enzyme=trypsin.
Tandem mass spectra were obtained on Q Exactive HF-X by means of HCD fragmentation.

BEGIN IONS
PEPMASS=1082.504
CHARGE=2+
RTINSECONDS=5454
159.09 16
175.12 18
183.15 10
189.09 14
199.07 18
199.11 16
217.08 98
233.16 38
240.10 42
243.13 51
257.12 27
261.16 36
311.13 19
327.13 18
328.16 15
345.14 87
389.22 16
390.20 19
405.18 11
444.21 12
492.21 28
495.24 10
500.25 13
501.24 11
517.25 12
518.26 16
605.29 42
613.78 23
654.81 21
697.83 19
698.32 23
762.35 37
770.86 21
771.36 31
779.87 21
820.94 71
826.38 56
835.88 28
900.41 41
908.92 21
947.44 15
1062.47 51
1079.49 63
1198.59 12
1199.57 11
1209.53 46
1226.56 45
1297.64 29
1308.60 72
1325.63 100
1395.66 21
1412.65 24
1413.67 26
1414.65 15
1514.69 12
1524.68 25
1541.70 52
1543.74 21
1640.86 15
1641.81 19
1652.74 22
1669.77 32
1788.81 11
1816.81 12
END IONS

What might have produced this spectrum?
QQAAFRDFDFVSEQFLES
Estimated confidence: very high, 99%

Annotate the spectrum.
y4 at 495.24; b2 at 257.12; b3 at 328.16; b9 at 1079.49; b10 at 1226.56; b10 2+ at 613.78; b11 at 1325.63; b12 at 1412.65; b13 at 1541.70; b13 2+ at 771.36; b14 at 1669.77; b15 at 1816.81; b15 2+ at 908.92; y2-H2O at 217.08; y5-H2O at 605.29; b2-NH3 at 240.10; b3-NH3 at 311.13; b8-NH3 at 947.44; b9-NH3 at 1062.47; b10-NH3 at 1209.53; b11-NH3 at 1308.60; b11-NH3 2+ at 654.81; b12-H2O 2+ at 697.83; b12-NH3 2+ at 698.32; b13-NH3 at 1524.68; b13-H2O 2+ at 762.35; b14-NH3 at 1652.74; b14-H2O 2+ at 826.38; b15-NH3 2+ at 900.41; int(FL-CO) at 233.16; int(LE) at 243.13; int(FL) at 261.16; int(SEQ-H2O) at 327.13; int(SEQ) at 345.14; int(QFL) at 389.22; int(FLE) at 390.20; int(EQF) at 405.18; int(VSEQ) at 444.21; int(SEQF) at 492.21; int(EQFL) at 518.26

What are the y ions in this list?
y4.